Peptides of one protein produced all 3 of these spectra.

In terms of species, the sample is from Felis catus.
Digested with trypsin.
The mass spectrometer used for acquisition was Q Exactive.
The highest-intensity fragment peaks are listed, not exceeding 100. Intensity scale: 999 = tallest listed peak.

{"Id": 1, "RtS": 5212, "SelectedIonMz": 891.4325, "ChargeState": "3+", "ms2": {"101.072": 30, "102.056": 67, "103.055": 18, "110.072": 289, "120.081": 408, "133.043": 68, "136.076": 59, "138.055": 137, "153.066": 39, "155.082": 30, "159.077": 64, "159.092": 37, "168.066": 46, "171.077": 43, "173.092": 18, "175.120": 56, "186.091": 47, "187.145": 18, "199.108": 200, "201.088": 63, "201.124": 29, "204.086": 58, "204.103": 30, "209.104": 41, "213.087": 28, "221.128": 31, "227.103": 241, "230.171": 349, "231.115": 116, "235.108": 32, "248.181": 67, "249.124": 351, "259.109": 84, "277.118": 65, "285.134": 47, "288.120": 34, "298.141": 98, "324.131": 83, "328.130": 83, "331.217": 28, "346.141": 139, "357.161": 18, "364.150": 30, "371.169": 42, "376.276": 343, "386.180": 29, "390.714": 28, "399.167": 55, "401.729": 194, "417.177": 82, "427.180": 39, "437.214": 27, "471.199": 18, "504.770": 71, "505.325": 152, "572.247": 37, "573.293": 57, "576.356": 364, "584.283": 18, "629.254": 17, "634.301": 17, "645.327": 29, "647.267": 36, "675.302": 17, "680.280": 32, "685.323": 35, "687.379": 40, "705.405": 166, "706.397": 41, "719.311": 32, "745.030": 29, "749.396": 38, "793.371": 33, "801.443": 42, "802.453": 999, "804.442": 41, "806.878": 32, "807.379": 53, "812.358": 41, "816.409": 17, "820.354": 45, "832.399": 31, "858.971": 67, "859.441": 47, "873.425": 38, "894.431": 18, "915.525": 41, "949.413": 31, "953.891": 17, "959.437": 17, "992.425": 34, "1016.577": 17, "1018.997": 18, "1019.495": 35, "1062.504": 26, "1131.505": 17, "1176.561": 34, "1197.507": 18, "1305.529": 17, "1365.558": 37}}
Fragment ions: 376.28: y(1) +K[TMT6plex], 505.33: y(2) +E, 576.36: y(3) +A, 705.41: y(4) +E, 802.45: y(5) +P, 401.73: y(5)^2, 915.53: y(6) +L, 1016.58: y(7) +T, 277.12: b(2) +EF, 364.15: b(3) +S, 812.36: b(7), 1197.51: b(10) +TFH, 687.38: y(4)-H2O, 259.11: b(2)-H2O, 346.14: b(3)-H2O, 417.18: b(4)-H2O, 647.27: b(6)-H2O, 1365.56: b(12)-H2O, 102.06: a(1), 249.12: a(2), 159.08: internal-SA, 173.09: internal-AE-CO, 199.11: internal-PE-CO, 201.09: internal-AE, 209.10: internal-HA, 227.10: internal-PE, 235.11: internal-FS, 285.13: internal-FH, 288.12: internal-SAE, 298.14: internal-PEA, 324.13: internal-HAD, 386.18: internal-TFH, 427.18: internal-PEAE, 437.21: internal-HADL, 471.20: internal-FHAD, 110.07: imm. H, 120.08: imm. F, 133.04: imm. C(cam), 230.17: tag ion
Top hit: EFSAETFTFHADLC[Carbamidomethyl]TLPEAEK[TMT6plex] (confidence 0.99)

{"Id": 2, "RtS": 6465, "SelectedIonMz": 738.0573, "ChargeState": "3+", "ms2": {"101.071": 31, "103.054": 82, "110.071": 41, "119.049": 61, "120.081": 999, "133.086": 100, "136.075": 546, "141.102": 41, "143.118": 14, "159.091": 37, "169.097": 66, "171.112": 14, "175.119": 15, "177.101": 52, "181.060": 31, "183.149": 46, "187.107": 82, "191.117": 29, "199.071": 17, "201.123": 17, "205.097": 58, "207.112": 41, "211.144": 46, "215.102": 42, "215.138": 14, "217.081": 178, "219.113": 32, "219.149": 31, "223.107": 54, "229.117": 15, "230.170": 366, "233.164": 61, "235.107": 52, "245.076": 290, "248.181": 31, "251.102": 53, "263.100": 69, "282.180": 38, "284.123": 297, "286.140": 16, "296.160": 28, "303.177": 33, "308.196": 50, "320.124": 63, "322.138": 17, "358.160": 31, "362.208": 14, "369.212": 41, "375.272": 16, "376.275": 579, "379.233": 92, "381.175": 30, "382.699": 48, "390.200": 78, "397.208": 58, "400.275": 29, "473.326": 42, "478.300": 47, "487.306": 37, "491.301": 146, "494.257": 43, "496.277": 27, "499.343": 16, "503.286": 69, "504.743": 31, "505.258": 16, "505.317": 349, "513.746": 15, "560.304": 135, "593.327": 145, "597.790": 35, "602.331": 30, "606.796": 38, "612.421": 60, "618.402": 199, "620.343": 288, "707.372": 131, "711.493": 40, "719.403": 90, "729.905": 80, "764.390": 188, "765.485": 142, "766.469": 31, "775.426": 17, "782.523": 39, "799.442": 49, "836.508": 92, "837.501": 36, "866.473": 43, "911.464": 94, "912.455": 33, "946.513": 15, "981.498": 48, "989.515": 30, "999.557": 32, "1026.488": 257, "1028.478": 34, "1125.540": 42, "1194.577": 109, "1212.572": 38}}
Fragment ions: 376.28: y(1) +K[TMT6plex], 491.30: y(2) +D, 620.34: y(3) +E, 866.47: y(5) +FV, 981.50: y(6) +D, 729.91: y(11)^2, 245.08: b(2) +DE, 358.16: b(3) +L, 602.33: y(3)-H2O, 217.08: a(2), 282.18: internal-LPA, 284.12: internal-PAD, 286.14: internal-AVD, 308.20: internal-LPP, 379.23: internal-PPLA, 397.21: internal-LPAD, 478.30: internal-PPLAV, 494.26: internal-PADLP, 496.28: internal-PLAVD, 593.33: internal-PPLAVD, 120.08: imm. F, 230.17: tag ion
Top hit: DELPADLPPLAVDFVEDK[TMT6plex] (confidence 0.99)

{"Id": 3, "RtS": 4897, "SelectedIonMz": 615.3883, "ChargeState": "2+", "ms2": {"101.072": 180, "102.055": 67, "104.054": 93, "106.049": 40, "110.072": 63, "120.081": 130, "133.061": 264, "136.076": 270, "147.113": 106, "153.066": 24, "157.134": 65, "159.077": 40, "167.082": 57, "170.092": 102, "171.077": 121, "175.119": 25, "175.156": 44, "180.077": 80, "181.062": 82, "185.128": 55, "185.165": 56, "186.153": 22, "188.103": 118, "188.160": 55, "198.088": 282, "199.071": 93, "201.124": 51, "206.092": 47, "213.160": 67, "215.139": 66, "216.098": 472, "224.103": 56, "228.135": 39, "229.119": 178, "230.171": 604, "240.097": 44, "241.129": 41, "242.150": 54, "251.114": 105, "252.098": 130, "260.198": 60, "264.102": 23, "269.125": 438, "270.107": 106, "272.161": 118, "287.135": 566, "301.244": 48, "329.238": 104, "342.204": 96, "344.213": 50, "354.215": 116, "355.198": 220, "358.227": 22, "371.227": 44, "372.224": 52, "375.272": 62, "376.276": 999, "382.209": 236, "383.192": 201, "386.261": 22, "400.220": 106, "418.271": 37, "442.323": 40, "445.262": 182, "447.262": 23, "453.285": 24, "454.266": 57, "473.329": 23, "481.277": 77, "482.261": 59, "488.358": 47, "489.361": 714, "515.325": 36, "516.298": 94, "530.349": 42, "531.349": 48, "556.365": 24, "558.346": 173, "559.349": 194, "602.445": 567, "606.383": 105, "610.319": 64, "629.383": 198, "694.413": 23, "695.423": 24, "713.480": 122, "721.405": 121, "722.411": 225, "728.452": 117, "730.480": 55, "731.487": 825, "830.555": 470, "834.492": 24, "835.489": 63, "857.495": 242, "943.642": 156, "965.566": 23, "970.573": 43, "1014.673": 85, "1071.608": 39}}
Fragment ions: 376.28: y(1) +K[TMT6plex], 489.36: y(2) +L, 602.45: y(3) +L, 731.49: y(4) +E, 830.56: y(5) +V, 943.64: y(6) +L, 1014.67: y(7) +A, 216.10: b(2) +QS, 287.14: b(3) +A, 400.22: b(4) +L, 713.48: y(4)-H2O, 198.09: b(2)-H2O, 199.07: b(2)-NH3, 269.13: b(3)-H2O, 270.11: b(3)-NH3, 382.21: b(4)-H2O, 383.19: b(4)-NH3, 481.28: b(5)-H2O, 482.26: b(5)-NH3, 610.32: b(6)-H2O, 101.07: a(1), 188.10: a(2), 372.22: a(4), 606.38: p-H2O^2, 157.13: internal-AL-CO, 159.08: internal-SA, 185.13: internal-AL, 185.17: internal-LV-CO, 201.12: internal-VE-CO, 213.16: internal-LV, 229.12: internal-VE, 272.16: internal-SAL, 342.20: internal-LVE, 371.23: internal-SALV, 102.06: imm. E, 230.17: tag ion
Top hit: QSALVELLK[TMT6plex] (confidence 0.99)

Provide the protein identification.
Albumin (ALB, P49064).

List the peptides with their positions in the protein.
DELPADLPPLAVDFVEDK (320-337), EFSAETFTFHADLCTLPEAEK (525-545), QSALVELLK (550-558).

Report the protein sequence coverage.
covered=48; length=608 residues; coverage=8%